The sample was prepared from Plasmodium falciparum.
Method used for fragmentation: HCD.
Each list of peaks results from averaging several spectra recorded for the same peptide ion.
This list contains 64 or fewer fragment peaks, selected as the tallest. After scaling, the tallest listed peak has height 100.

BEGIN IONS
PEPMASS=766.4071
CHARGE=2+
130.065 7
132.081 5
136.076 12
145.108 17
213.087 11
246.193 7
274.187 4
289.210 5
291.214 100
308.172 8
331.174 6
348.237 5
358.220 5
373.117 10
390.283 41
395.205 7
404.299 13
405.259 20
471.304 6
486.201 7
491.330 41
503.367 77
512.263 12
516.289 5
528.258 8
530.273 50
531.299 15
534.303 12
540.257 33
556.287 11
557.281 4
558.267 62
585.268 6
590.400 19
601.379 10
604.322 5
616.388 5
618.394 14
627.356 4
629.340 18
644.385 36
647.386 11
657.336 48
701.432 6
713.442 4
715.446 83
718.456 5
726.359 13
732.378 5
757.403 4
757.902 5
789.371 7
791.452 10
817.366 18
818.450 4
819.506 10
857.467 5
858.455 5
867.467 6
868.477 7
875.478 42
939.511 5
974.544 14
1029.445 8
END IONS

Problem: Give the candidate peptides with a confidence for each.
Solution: [+144.1021]-YSYVC[+57.0215]PDLVK[+144.1021] - very strong, 99%

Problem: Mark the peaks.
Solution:
- 291.214: y1+ +K[+144.1021]
- 390.283: y2+ +V
- 503.367: y3+ +L
- 618.394: y4+ +D
- 715.446: y5+ +P
- 875.478: y6+ +C[+57.0215]
- 974.544: y7+ +V
- 308.172: b1+ +[+144.1021]-Y
- 395.205: b2+ +S
- 558.267: b3+ +Y
- 657.336: b4+ +V
- 817.366: b5+ +C[+57.0215]
- 1029.445: b7+ +PD
- 274.187: y1-NH3+
- 857.467: y6-H2O+
- 858.455: y6-NH3+
- 540.257: b3-H2O+
- 530.273: a3+
- 629.340: a4+
- 789.371: a5+
- 757.403: prec-H2O++
- 213.087: internal PD
- 373.117: internal C[+57.0215]PD
- 486.201: internal C[+57.0215]PDL
- 136.076: imm. Y
- 145.108: whole tag
- 757.902: prec-H2O++ M+1

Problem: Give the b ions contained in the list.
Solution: b1, b2, b3, b4, b5 and b7.